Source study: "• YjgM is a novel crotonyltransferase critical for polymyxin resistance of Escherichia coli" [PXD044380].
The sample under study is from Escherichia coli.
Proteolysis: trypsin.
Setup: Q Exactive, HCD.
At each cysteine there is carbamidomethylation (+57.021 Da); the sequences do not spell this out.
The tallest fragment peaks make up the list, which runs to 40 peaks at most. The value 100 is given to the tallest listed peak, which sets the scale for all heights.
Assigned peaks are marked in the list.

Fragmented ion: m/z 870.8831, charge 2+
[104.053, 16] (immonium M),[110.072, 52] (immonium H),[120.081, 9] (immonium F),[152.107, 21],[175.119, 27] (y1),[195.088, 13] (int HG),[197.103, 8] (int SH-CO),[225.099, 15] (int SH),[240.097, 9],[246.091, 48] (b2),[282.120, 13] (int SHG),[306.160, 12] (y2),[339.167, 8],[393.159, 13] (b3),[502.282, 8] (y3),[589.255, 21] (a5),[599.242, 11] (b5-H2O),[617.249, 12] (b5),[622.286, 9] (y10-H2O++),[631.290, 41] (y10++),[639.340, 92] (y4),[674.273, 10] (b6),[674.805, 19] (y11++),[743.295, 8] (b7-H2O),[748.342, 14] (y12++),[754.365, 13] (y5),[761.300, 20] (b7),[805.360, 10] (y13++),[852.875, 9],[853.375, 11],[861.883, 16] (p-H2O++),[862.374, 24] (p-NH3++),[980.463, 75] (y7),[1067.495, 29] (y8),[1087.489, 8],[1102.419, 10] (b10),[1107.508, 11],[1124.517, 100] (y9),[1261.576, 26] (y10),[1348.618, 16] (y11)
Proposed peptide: MNFSHGSPEDHK(cr)MR 99%
PTMs: crotonylation on K12
Mass error: +0.5 ppm
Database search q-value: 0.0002
Organism: Escherichia coli